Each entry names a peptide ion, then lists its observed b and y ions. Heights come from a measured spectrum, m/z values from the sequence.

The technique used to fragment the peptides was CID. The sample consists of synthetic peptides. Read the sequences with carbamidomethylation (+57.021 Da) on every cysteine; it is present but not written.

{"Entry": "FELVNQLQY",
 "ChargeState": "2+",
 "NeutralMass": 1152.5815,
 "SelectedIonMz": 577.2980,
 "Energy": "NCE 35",
 "mzs": [182.081, 277.118, 310.140, 390.202, 423.224, 489.271, 551.282, 603.314, 665.325, 731.372, 764.394, 844.456, 877.478, 972.515, 1006.520],
 "intensities": [87, 21, 32, 24, 72, 98, 100, 11, 71, 36, 10, 28, 3, 37, 1],
 "ion": ["y1", "b2", "y2", "b3", "y3", "b4", "y4", "b5", "y5", "b6", "y6", "b7", "y7", "b8", "y8"]}

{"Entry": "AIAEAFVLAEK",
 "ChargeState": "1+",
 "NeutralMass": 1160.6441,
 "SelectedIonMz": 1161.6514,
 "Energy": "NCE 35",
 "mzs": [347.193, 385.208, 456.245, 460.277, 559.345, 603.314, 702.382, 706.413, 777.451, 815.466, 886.503, 906.493, 977.530, 1015.546, 1090.614],
 "intensities": [2, 4, 6, 42, 24, 41, 100, 25, 39, 68, 47, 14, 22, 28, 3],
 "ion": ["y3", "b4", "b5", "y4", "y5", "b6", "b7", "y6", "y7", "b8", "b9", "y8", "y9", "b10", "y10"]}

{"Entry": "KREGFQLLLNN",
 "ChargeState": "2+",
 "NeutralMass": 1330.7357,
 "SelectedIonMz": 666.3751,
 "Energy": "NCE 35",
 "mzs": [247.104, 285.203, 360.188, 373.701, 414.246, 430.243, 471.267, 473.272, 486.785, 543.327, 586.356, 600.348, 602.328, 618.336, 714.414, 746.394, 859.478, 861.483, 918.504, 972.562, 1047.547, 1085.647, 1199.690, 1203.648],
 "intensities": [14, 4, 14, 2, 4, 8, 2, 21, 33, 33, 10, 100, 5, 11, 4, 19, 37, 2, 2, 63, 2, 53, 2, 8],
 "ion": ["y2", "b2", "y3", "b6²⁺", "b3", "b7²⁺", "b4", "y4", "b8²⁺", "b9²⁺", "y5", "b10²⁺", "y10²⁺", "b5", "y6", "b6", "b7", "y7", "y8", "b8", "y9", "b9", "b10", "y10"]}

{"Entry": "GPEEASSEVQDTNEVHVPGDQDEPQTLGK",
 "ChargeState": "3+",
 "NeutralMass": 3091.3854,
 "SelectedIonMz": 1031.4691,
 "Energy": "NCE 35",
 "mzs": [317.218, 413.167, 418.266, 484.204, 571.236, 594.281, 643.377, 658.268, 692.341, 760.871, 772.420, 787.310, 810.405, 874.926, 886.379, 887.447, 953.427, 982.471, 1014.437, 1015.505, 1039.451, 1039.985, 1129.464, 1130.532, 1160.994, 1187.554, 1230.512, 1274.041, 1284.607, 1344.555, 1383.675, 1469.663, 1518.189, 1520.734, 1572.666, 1709.725, 1748.845, 1808.793, 1963.936],
 "intensities": [1, 5, 2, 8, 5, 1, 41, 5, 3, 15, 18, 11, 15, 10, 20, 11, 1, 28, 20, 22, 1, 4, 11, 5, 7, 3, 3, 2, 100, 2, 5, 5, 1, 5, 6, 2, 1, 8, 1],
 "ion": ["y3", "b4", "y4", "b5", "b6", "y11²⁺", "y6", "b7", "y13²⁺", "y14²⁺", "y7", "b8", "y15²⁺", "y16²⁺", "b9", "y8", "b18²⁺", "y18²⁺", "b10", "y9", "b20²⁺", "y19²⁺", "b11", "y10", "b22²⁺", "y11", "b12", "b24²⁺", "y12", "b13", "y13", "y27²⁺", "y28²⁺", "y14", "b15", "b16", "y16", "b17", "y18"]}

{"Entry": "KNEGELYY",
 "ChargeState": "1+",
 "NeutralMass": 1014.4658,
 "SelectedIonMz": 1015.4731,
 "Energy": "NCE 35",
 "mzs": [345.145, 372.188, 429.209, 458.229, 558.252, 587.271, 644.293, 671.336, 773.335, 834.399, 887.378],
 "intensities": [1, 4, 3, 1, 15, 1, 2, 41, 3, 100, 11],
 "ion": ["y2", "b3", "b4", "y3", "b5", "y4", "y5", "b6", "y6", "b7", "y7"]}

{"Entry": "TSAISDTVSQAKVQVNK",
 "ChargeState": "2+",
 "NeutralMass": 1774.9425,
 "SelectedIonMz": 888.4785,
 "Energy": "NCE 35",
 "mzs": [260.124, 261.156, 360.224, 373.208, 460.240, 488.283, 501.291, 575.267, 587.351, 595.307, 601.349, 644.841, 658.862, 676.315, 702.378, 708.870, 715.446, 758.404, 758.920, 775.383, 786.483, 794.439, 862.415, 914.542, 990.474, 1001.574, 1061.511, 1100.642, 1189.606, 1201.690, 1288.674, 1316.717, 1403.749, 1416.733, 1515.801, 1516.833, 1587.870, 1629.844],
 "intensities": [1, 5, 5, 13, 4, 10, 2, 6, 17, 2, 3, 1, 7, 5, 12, 3, 15, 8, 15, 10, 40, 9, 18, 5, 100, 37, 7, 10, 4, 14, 27, 8, 13, 9, 13, 6, 1, 13],
 "ion": ["b3", "y2", "y3", "b4", "b5", "y4", "y9²⁺", "b6", "y5", "b12²⁺", "y11²⁺", "b13²⁺", "y12²⁺", "b7", "y13²⁺", "b14²⁺", "y6", "b15²⁺", "y14²⁺", "b8", "y7", "y15²⁺", "b9", "y8", "b10", "y9", "b11", "y10", "b12", "y11", "b13", "y12", "y13", "b14", "b15", "y14", "y15", "b16"]}